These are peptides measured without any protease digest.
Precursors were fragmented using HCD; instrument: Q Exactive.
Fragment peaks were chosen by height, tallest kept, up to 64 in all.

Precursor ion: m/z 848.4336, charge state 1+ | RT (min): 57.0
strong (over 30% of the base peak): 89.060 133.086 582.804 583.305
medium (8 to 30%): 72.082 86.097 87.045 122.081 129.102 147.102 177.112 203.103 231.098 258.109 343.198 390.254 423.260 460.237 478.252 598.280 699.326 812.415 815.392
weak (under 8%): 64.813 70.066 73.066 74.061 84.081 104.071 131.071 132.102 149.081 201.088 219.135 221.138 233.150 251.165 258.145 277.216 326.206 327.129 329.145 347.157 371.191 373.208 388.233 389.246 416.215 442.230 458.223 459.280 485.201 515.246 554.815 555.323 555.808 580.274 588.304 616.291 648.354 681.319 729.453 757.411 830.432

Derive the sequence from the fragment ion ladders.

The precursor at m/z 848.4336 with charge 1+ has a neutral mass of 847.426 Da.

Beginning at water plus a proton (19.018), read the y ions from the C-terminus:
y1 132.102: +113.084 = L/I
y2 233.150: +101.048 = T
y? 478.252: +245.102 = a gap that could be M + N
y? 648.354: +170.102 = a gap that could be A + V, or G + L/I
Delta (MH+ - last y): 200.08 = a gap that could be A + E, or C + P

b series, N-terminal end first, starting from the mass of a proton (1.007):
b2 201.088: +200.081 = a gap that could be A + E, or C + P
b3 258.109: +57.021 = G
b4 371.191: +113.082 = L/I
b5 458.223: +87.032 = S
b6 515.246: +57.023 = G
b7 616.291: +101.045 = T
From: last b ion; to: whole peptide (MH+ - H2O); difference: 214.13 = a gap that could be L/I + T

From these steps alone: [200.081]GLSGTTL. Mass does not tell L from I, so L stands for either.

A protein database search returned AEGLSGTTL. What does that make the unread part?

200.081: AE, 200.080 by calculation
Total: 847.429 Da calculated, 847.426 Da from the precursor.

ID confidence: very strong
Ions assigned: imm. L/I = 86.097, b3+ = 258.109, b7-H2O+ = 598.280, a4+ = 343.198, b8-H2O+ = 699.326, y5+ = 478.252, y5-H2O+ = 460.237, b5+ = 458.223, y2+ = 233.150, b7+ = 616.291, parent-H2O+ = 830.432, y1+ = 132.102, b2+ = 201.088, b6+ = 515.246, b4+ = 371.191, imm. T = 74.061, y4-H2O+ = 373.208, y7+ = 648.354